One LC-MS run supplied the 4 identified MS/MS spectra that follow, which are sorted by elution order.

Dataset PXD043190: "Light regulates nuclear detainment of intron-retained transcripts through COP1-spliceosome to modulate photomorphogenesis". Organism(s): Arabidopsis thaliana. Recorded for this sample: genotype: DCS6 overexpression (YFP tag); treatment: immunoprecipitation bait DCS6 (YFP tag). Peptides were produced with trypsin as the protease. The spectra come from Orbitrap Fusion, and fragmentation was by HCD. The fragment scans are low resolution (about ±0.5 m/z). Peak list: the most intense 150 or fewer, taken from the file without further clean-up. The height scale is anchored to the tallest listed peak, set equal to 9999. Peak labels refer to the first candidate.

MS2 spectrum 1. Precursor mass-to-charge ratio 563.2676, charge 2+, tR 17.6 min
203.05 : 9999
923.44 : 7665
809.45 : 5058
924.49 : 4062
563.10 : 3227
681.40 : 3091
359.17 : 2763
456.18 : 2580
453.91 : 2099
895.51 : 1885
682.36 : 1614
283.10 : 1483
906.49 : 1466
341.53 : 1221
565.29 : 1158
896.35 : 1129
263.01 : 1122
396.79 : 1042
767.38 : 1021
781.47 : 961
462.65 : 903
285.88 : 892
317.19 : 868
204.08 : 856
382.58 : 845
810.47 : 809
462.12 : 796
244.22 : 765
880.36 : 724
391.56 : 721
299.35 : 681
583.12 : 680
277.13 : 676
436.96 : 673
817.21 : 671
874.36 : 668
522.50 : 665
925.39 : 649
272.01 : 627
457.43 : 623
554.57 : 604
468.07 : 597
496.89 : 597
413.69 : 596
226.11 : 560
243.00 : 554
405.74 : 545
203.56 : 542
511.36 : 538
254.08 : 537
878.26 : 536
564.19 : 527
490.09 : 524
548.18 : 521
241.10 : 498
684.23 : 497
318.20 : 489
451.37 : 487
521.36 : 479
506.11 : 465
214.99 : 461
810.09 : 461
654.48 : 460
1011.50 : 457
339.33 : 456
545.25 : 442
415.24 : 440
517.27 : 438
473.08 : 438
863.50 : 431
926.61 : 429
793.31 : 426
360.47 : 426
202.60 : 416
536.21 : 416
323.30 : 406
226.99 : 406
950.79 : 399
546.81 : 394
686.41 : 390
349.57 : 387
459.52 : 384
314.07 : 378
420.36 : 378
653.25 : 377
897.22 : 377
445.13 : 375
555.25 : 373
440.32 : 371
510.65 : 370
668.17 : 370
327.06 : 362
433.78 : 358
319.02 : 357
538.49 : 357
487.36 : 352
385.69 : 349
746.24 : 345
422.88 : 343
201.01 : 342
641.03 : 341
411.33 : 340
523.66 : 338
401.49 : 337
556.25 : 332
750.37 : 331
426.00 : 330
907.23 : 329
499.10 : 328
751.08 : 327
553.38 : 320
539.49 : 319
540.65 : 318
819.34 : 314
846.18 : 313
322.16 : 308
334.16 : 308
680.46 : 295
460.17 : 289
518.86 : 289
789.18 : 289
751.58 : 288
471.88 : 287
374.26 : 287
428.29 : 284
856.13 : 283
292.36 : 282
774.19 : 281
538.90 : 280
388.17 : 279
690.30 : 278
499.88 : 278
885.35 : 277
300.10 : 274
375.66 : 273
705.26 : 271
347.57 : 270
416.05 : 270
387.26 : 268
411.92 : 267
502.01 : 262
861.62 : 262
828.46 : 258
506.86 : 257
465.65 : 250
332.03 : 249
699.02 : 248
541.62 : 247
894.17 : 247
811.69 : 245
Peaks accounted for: 203.05: y2 +PS | 317.19: y3 +N | 445.13: y4 +Q | 767.38: y7 +PPQ | 244.22: b2 +SR | 359.17: b3 +D | 456.18: b4 +P | 681.40: b6 +PQ | 809.45: b7 +Q | 923.44: b8 +N | 226.11: b2-H2O | 536.21: b5-NH3 | 906.49: b8-NH3 | 682.36: b6 isotope | 924.49: b8 isotope
Peptide: SRDPPQQNPS
ID confidence: 99%
Next best: nothing close
Calculated monoisotopic mass: 1124.5210 Da; Cleavages seen: 6 of 9; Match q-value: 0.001; Specificity: one end was not made by the enzyme

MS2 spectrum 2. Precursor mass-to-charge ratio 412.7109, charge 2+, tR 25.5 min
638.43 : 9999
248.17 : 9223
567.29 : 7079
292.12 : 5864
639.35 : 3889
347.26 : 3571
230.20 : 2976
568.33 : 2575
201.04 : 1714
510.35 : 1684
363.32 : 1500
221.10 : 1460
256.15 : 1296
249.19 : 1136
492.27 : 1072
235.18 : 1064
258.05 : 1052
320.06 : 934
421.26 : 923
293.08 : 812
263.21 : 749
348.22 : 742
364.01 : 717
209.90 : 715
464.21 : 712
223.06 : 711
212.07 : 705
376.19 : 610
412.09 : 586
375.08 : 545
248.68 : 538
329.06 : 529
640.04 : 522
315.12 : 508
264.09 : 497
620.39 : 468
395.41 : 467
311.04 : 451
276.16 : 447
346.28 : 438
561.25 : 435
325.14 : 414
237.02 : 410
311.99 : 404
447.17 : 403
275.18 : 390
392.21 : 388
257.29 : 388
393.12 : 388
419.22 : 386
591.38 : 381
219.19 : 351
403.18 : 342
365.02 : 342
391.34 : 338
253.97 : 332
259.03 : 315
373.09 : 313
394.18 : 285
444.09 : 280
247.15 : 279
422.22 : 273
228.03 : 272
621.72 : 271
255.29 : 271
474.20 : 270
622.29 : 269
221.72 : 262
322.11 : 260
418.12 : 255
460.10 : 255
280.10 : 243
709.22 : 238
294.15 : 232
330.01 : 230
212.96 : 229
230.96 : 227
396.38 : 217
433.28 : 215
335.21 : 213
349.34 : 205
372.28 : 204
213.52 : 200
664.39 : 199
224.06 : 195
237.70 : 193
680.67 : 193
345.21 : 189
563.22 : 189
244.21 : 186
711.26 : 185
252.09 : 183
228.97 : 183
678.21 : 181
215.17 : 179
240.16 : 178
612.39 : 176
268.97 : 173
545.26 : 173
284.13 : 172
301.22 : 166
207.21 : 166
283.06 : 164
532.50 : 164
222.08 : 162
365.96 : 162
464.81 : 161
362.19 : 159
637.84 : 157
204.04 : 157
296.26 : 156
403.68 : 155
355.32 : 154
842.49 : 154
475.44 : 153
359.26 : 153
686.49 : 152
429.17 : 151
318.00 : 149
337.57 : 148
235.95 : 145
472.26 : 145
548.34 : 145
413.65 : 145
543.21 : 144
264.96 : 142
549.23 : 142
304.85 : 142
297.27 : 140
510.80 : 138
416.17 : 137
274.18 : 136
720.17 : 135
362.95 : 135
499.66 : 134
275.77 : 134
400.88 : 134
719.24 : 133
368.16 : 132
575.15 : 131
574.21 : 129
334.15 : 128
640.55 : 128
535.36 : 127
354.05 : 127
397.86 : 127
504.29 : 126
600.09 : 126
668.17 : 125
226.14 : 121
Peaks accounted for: 248.17: y2 +TK | 347.26: y3 +V | 510.35: y4 +Y | 256.15: y4++ | 567.29: y5 +G | 638.43: y6 +A | 258.05: b3 +DAA | 315.12: b4 +G | 492.27: y4-H2O | 620.39: y6-H2O | 230.20: a3 or y2-H2O | 568.33: y5 isotope | 639.35: y6 isotope
Peptide: DAAGYVTK
ID confidence: 99%
Next best: nothing close
Calculated monoisotopic mass: 823.4076 Da; Cleavages seen: 5 of 7; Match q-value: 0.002; Protein's organism: Arabidopsis thaliana; Specificity: one end was not made by the enzyme

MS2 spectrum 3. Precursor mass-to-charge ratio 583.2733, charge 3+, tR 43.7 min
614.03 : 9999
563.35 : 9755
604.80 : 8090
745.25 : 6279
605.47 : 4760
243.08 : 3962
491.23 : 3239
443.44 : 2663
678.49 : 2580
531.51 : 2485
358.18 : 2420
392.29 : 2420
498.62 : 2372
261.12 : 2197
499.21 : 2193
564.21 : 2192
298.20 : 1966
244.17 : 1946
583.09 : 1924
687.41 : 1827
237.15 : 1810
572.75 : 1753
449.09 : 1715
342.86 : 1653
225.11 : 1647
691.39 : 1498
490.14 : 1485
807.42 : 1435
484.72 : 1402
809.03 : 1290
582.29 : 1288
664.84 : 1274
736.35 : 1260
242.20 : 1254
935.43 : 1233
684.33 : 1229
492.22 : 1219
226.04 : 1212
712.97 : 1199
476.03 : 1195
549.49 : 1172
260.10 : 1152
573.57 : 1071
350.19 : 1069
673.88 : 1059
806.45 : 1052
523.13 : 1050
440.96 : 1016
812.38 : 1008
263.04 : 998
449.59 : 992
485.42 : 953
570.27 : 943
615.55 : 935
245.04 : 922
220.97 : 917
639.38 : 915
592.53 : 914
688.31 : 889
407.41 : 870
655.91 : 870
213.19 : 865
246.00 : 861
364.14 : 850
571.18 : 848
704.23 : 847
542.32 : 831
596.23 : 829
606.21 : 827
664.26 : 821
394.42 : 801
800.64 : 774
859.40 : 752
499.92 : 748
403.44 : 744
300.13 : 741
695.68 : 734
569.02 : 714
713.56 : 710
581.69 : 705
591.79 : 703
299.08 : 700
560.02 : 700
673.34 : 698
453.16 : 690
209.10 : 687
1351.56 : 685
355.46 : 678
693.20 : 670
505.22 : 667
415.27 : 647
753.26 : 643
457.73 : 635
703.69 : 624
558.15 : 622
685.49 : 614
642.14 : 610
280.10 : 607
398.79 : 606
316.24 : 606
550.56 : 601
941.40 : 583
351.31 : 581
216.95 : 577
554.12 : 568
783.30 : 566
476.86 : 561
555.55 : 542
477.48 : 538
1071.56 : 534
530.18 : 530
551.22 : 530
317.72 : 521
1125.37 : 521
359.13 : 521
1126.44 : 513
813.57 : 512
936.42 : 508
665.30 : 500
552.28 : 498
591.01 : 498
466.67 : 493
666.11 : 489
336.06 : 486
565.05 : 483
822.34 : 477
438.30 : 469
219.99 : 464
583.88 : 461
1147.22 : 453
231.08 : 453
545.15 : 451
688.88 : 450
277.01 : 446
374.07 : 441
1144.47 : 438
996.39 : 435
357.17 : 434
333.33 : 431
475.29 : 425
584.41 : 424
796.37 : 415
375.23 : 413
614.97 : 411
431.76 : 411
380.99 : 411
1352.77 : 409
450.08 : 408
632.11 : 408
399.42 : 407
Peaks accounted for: 260.10: y2 +QL | 225.11: b2 +HS | 438.30: b4 +GR | 796.37: b8 | 449.09: b9++ +T | 996.39: b10 +V | 498.62: b10++ | 1125.37: b11 +E | 563.35: b11++ | 614.03: b12++ +T | 687.41: b13++ +F | 745.25: b14++ +D | 809.03: b15++ +Q | 242.20: y2-H2O | 243.08: y2-NH3 | 358.18: y3-NH3 | 604.80: b12-H2O++ | 678.49: b13-H2O++ | 359.13: y3-NH3 isotope
Peptide: HSGRPGGM(+15.99)TVETFDQL
ID confidence: 98%
Next best: nothing close
Calculated monoisotopic mass: 1746.7995 Da; Cleavages seen: 10 of 15; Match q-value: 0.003; Protein's organism: Arabidopsis thaliana; Specificity: one end was not made by the enzyme

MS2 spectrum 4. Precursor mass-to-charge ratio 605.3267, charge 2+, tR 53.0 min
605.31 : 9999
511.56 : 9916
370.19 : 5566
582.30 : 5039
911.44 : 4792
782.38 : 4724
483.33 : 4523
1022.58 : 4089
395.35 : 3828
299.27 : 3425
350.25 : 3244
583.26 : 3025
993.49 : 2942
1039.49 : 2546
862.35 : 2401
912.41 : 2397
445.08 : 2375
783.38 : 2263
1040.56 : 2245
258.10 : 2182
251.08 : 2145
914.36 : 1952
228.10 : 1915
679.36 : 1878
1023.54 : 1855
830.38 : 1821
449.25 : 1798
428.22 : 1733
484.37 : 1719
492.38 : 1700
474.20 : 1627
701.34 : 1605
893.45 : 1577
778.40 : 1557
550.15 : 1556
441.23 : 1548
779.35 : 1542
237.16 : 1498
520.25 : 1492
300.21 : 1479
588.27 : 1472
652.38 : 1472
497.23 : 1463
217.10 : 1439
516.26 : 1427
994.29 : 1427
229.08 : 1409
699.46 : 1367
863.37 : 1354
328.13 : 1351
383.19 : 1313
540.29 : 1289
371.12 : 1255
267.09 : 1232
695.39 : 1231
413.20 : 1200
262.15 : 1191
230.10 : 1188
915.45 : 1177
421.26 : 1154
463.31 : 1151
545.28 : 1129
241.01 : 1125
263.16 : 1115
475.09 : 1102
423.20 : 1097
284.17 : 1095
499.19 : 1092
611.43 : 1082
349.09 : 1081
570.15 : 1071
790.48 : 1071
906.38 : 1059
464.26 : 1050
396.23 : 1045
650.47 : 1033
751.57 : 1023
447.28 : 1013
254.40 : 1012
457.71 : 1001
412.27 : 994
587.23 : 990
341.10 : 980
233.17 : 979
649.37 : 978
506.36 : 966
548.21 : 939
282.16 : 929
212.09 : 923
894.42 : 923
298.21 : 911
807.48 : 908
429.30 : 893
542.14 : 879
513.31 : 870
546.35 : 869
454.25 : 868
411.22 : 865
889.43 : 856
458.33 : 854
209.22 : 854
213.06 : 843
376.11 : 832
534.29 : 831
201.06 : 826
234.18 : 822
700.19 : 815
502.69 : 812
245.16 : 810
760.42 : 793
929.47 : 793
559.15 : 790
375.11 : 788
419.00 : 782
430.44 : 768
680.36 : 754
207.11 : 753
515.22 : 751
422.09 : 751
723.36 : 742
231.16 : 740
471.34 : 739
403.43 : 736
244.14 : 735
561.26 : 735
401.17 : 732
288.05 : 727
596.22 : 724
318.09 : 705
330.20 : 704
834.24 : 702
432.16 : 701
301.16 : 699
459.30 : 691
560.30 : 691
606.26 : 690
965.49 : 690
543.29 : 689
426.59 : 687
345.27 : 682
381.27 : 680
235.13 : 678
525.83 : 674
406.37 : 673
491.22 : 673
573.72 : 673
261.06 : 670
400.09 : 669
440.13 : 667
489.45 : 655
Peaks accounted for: 233.17: y2 +VD | 370.19: y3 +H | 483.33: y4 +L | 582.30: y5 +V | 695.39: y6 +L | 782.38: y7 +S | 911.44: y8 +E | 1039.49: y9 +Q | 299.27: b3 +AVQ | 428.22: b4 +E | 515.22: b5 +S | 893.45: y8-H2O | 282.16: b3-NH3 | 411.22: b4-NH3 | 497.23: b5-H2O | 371.12: y3 isotope | 484.37: y4 isotope | 783.38: y7 isotope | 894.42: y8-H2O isotope | 912.41: y8 isotope
Peptide: AVQESLVLHVD
ID confidence: 99%
Next best: nothing close
Calculated monoisotopic mass: 1208.6401 Da; Cleavages seen: 8 of 10; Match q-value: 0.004; Specificity: one end was not made by the enzyme